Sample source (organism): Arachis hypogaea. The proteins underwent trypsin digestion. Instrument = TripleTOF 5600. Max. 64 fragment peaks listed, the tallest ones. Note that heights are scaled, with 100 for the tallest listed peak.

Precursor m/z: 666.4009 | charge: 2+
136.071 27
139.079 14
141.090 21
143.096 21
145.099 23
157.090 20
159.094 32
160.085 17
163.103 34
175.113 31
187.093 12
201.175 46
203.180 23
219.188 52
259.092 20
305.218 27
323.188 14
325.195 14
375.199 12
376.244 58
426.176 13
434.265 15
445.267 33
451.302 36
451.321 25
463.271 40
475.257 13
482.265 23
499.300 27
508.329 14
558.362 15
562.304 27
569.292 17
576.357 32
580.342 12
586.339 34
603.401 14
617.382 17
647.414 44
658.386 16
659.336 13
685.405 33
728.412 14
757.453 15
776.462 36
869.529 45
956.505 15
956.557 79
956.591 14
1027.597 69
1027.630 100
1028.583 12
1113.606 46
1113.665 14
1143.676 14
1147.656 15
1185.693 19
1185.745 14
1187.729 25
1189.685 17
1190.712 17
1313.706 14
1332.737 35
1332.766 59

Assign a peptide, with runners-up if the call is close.
(+304.21)-ASIAVSPLNR 0.99

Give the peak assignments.
* 376.244 = b1
* 445.267 = b2-H2O
* 482.265 = y4-NH3
* 499.300 = y4
* 558.362 = b3-H2O
* 576.357 = b3
* 586.339 = y5
* 647.414 = b4
* 685.405 = y6
* 869.529 = y8
* 956.557 = y9